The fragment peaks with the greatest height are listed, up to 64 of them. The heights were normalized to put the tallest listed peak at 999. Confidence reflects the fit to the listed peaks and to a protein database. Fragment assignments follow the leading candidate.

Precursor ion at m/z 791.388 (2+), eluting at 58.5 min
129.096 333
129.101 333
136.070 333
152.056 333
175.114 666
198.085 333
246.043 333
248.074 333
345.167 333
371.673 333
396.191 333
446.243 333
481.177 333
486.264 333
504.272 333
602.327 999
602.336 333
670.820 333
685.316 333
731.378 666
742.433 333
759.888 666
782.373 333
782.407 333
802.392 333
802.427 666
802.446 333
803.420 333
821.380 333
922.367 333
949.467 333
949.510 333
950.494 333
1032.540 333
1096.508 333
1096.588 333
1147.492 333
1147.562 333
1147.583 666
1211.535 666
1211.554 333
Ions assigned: 446.243 = y4; 602.327 = y6 +VG; 731.378 = y7 +E; 802.392 = y8 +A; 949.467 = y9 +F; 1096.508 = y10 +M[Oxidation]; 1211.535 = y11 +D; 486.264 = b4; 782.373 = prec-H2O^2; 481.177 = internal-DM[Oxidation]FA
Suggested sequence: ELKDM[Oxidation]FAEVGGVDR (firm)
Mods: oxidation on M5
Intensity explained: 29%
Protein match: Gbp1p (GBP1, Q39568)
Order not fixed by the main ion series: E1-K3, V9-G10, G11-R14

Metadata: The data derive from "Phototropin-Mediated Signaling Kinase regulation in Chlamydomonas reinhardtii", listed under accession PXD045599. The sample was obtained from Chlamydomonas reinhardtii. The proteins underwent trypsin digestion. Mass spectrometer: TripleTOF 5600.